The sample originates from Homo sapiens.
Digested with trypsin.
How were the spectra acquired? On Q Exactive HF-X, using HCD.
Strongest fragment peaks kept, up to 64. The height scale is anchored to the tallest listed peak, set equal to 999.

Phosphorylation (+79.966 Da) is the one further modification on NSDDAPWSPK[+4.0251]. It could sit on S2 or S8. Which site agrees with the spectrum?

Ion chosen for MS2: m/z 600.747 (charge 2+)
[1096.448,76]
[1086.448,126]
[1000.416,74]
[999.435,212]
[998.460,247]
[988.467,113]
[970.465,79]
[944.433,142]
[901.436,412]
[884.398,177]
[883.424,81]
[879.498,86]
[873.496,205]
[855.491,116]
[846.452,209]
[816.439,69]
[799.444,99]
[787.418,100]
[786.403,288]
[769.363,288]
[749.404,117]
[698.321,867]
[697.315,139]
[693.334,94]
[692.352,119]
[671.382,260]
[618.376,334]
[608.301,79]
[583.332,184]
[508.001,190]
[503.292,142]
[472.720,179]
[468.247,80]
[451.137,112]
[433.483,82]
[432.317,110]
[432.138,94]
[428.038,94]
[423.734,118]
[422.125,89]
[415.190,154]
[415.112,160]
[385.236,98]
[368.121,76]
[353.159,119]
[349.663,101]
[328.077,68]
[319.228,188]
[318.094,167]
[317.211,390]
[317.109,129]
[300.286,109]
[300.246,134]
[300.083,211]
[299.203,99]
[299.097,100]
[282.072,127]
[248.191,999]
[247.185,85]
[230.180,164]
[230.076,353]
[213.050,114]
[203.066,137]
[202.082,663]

The site is S8: NSDDAPWS[+79.9663]PK[+4.0251]. Looking at b2 at 202.082, y5 at 698.321 and y6 at 769.363, the match is with S8, not with S2.

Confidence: very strong, 99%
Peak labels: {"b2": 202.08, "internal SD": 203.07, "y2-H2O": 230.18, "y2": 248.19, "b3-H2O": 299.10, "b3-NH3": 300.08, "b3": 317.11, "y3-H3PO4": 317.21, "internal SDD": 318.09, "y5 2+": 349.66, "b4-NH3": 415.11, "y3": 415.19, "b4": 432.14, "internal PWS[+79.9663]": 451.14, "y4-H3PO4": 503.29, "y6-H3PO4": 671.38, "y5": 698.32, "y6": 769.36, "y7-H3PO4": 786.40, "y7": 884.40, "y8-H3PO4": 901.44, "y9-H3PO4": 988.47, "y9": 1086.45}